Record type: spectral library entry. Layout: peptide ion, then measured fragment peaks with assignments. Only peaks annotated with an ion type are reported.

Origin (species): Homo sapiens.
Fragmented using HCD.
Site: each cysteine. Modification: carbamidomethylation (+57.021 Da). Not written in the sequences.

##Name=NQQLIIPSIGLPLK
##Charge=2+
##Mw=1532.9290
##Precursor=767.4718
|m/z (Th)|I %|Annotation|
|---:|---:|---:|
|129.102|6|y1-H2O|
|147.113|6|y1|
|201.123|5|SI internal|
|226.083|15|b2-NH3|
|242.150|6|QL internal|
|243.109|35|b2|
|354.140|18|b3-NH3|
|355.234|6|y7-H2O^2|
|357.249|34|y3|
|371.167|46|b3|
|456.256|4|a4|
|467.224|15|b4-NH3|
|468.279|7|PSIGL internal|
|470.333|5|y4|
|484.251|35|b4|
|527.355|13|y5|
|580.308|11|b5-NH3|
|597.338|13|b5|
|727.470|4|y7|
|824.523|100|y8|
|937.608|49|y9|
|1050.691|49|y10|
|1163.774|28|y11|
|1274.812|8|y12-NH3|
|1291.838|14|y12|
END
How sure: almost certain

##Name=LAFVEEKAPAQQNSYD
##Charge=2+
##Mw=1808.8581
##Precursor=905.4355
|m/z (Th)|I %|Annotation|
|---:|---:|---:|
|120.081|58|imm(F)|
|136.076|35|imm(Y)|
|157.134|9|a2|
|185.129|32|b2|
|219.149|28|FV-CO internal|
|223.107|11|SY-CO internal|
|229.118|8|VE internal|
|247.144|23|FV internal|
|251.103|20|SY internal|
|297.107|35|y2|
|297.156|10|PAQ internal|
|332.197|74|b3|
|403.270|30|a4|
|425.214|8|PAQQ internal|
|431.266|19|b4|
|539.260|11|PAQQN internal|
|560.311|9|b5|
|656.848|9|b12^2|
|689.350|9|b6|
|736.289|8|y6-H2O|
|817.441|8|b7|
|870.471|27|b8-H2O|
|888.483|100|b8|
|922.386|64|y8|
|993.425|23|y9|
|1121.529|11|y10|
|1184.631|29|b11|
|1250.566|20|y11|
|1379.608|18|y12|
END
How sure: almost certain